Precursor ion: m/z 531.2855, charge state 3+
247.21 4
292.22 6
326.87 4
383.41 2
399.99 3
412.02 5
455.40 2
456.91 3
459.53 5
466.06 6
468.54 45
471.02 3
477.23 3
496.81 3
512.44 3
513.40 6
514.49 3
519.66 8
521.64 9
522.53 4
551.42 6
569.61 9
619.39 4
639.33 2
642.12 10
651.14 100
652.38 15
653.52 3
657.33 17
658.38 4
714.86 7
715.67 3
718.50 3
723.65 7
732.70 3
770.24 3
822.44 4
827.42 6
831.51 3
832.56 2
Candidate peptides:
1. YKYSDLGLTFKEK (high)
Calculated monoisotopic mass: 1590.8294 Da
Matched intensity: 71%
Backbone bonds with an ion: 7 of 12
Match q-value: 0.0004
Observed mass: 1590.835 Da
Residues whose order the peaks leave open: Y1-K2, S4-D5, F10-K13
Identified fragments: b2 at 292.22, y6++ at 383.41, b3 at 455.40, y8++ at 468.54, b9++ at 521.64, y4 at 551.42, y10++ at 569.61, b5-H2O at 639.33, y11-H2O++ at 642.12, y11++ at 651.14, y5 at 652.38, y5 13C at 653.52, b5 at 657.33, b5 13C at 658.38, y7 at 822.44, b7 at 827.42

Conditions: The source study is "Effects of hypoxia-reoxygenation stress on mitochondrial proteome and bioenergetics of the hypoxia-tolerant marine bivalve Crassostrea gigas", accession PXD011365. Sample from Magallana gigas. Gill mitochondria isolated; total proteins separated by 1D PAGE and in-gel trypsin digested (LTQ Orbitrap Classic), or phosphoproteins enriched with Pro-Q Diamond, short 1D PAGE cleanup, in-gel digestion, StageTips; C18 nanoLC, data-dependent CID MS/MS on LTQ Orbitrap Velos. Sample details: material: gill mitochondria. Digested with trypsin. MS/MS fragmentation: CID. Fragment masses are of low resolution, good to about 0.5 m/z.